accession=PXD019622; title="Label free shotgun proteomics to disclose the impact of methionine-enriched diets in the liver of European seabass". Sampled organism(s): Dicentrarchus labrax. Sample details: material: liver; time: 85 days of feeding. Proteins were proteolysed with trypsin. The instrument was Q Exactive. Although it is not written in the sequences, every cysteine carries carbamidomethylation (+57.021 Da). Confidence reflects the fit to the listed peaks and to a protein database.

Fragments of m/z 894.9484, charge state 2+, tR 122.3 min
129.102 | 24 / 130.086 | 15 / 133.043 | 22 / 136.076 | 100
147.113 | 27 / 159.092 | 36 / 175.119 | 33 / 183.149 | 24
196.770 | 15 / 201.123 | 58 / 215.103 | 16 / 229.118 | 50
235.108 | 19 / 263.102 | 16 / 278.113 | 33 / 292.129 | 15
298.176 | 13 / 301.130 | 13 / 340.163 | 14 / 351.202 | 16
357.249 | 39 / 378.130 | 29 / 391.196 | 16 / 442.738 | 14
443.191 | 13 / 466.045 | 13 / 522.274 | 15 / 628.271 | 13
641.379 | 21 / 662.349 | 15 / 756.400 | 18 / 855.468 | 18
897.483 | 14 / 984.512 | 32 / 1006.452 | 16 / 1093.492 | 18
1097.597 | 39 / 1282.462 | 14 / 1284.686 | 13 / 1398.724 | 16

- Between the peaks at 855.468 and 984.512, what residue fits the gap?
  The gap is 129.044, which matches glutamate (E), residue mass 129.043.

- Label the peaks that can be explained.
  y1+ 147.113, y3+ 357.249, y5+ 641.379, y6+ 756.400, y7+ 855.468, y8+ 984.512, y9+ 1097.597, b2+ 229.118, y1-H2O+ 129.102, y1-NH3+ 130.086, a2+ 201.123, int VD 215.103, int DF-CO 235.108, int DF 263.102, int YN 278.113, int NW 301.130, imm Y 136.076, imm W 159.092

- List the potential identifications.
  EVYNWLEVDFHPLK (confidence 0.99)